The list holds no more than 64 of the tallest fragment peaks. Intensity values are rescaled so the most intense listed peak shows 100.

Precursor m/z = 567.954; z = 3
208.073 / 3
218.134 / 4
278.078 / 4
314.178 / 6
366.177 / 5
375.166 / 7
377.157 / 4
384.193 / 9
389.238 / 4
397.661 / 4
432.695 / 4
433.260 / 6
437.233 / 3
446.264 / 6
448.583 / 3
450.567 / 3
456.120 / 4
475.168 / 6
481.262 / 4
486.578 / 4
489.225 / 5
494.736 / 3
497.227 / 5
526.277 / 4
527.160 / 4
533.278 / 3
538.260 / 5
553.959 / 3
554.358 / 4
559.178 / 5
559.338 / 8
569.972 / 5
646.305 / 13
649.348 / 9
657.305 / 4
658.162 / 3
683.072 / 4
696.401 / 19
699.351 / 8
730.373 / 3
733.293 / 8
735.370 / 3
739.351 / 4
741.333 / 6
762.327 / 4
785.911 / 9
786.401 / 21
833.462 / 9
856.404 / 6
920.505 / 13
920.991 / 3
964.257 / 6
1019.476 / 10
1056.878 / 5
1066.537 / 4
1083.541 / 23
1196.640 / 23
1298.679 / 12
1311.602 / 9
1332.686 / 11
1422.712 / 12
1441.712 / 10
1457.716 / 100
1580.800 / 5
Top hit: MIC[+57.0215]TIYSHHLGLEK
Est. probability: 99%
Alternative assignments: none in contention
PTMs: carbamidomethylation on C3
Intensity explained: 47%
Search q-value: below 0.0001
Interpreted peaks: 389.238 y3, 446.264 y4, 559.338 y5, 696.401 y6, 833.462 y7, 920.505 y8, 1083.541 y9, 1196.640 y10, 649.348 y11^2, 1457.716 y12, 486.578 y12^3, 785.911 y13^2, 657.305 b11^2, 1066.537 y9-NH3, 533.278 y9-H2O^2, 375.166 int IC[+57.0215]T

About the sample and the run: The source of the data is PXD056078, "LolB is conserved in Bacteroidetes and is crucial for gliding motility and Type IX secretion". The sample originates from Flavobacterium johnsoniae. Digested with trypsin. The measurements were made on timsTOF Pro.